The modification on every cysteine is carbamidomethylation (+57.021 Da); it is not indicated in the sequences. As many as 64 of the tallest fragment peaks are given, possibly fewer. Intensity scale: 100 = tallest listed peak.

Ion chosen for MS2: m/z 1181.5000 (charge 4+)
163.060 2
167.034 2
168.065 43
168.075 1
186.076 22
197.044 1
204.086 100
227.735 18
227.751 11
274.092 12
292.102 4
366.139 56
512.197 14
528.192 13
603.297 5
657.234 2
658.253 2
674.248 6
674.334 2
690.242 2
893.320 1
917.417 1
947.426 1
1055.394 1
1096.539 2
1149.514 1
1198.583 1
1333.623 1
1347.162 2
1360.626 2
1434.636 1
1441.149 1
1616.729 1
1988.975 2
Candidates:
#1 AVISLLNETMNEAPEETK carrying about 2733 Da of N-glycan of unsettled composition, taking the precursor as the M+1 isotope peak (very likely, 90%)
Precursor neutral mass: 4721.971 Da
Fragment annotation:
168.065 HexNAc-2H2O
186.076 HexNAc-H2O
204.086 HexNAc
274.092 NeuAc-H2O
292.102 NeuAc
366.139 HexHexNAc
512.197 HexHexNAcFuc
528.192 Hex2HexNAc
603.297 y5+
657.234 HexHexNAcNeuAc
674.334 y6+
917.417 y8+
1096.539 Y1++
1149.514 y10+
1441.149 Y5++
1988.975 Y0+

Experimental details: Proteolysis: trypsin. Acquired with HCD fragmentation.